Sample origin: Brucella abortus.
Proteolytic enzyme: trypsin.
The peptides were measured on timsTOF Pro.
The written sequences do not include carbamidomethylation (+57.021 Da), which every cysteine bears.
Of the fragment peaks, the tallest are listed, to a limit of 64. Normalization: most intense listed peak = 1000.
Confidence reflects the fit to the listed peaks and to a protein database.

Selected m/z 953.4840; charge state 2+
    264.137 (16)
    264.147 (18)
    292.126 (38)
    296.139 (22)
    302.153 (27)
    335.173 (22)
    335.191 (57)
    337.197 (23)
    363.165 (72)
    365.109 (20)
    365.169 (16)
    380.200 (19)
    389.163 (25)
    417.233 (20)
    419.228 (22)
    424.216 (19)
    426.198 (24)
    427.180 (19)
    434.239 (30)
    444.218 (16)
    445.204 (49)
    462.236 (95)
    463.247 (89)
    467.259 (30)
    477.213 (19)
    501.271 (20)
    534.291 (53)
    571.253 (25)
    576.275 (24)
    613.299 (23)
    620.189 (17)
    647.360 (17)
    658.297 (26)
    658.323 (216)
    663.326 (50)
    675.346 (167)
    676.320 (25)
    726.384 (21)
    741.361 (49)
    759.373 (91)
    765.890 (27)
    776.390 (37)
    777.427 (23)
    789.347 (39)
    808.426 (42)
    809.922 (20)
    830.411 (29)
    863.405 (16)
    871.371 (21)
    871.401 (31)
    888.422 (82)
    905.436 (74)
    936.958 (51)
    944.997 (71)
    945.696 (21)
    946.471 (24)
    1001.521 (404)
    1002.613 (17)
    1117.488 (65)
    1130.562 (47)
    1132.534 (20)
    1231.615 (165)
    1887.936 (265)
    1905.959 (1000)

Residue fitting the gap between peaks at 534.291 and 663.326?
The peaks are 129.035 apart, matching glutamate (E) with residue mass 129.043.

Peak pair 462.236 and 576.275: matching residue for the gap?
Gap 114.039: asparagine (N), residue mass 114.043.

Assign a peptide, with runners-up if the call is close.
QYAVNVTEPGAIEAQSTK [99%]

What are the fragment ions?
{"335.191": "y3", "463.247": "y4", "534.291": "y5", "663.326": "y6", "1001.521": "y10", "501.271": "y10++", "1231.615": "y12", "292.126": "b2", "363.165": "b3", "462.236": "b4", "576.275": "b5", "675.346": "b6", "776.390": "b7", "905.436": "b8", "1130.562": "b11", "830.411": "y8-NH3", "444.218": "b4-H2O", "445.204": "b4-NH3", "658.323": "b6-NH3", "759.373": "b7-NH3", "888.422": "b8-NH3", "264.137": "a2", "335.173": "a3", "434.239": "a4", "1905.959": "p"}

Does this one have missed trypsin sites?
There are none.

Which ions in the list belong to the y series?
y3, y4, y5, y6, y10 and y12.

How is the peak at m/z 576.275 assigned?
m/z 576.275 is assigned as b5, that is, the first 5 residues (QYAVN), charge 1+.

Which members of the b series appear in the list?
b2, b3, b4, b5, b6, b7, b8 and b11.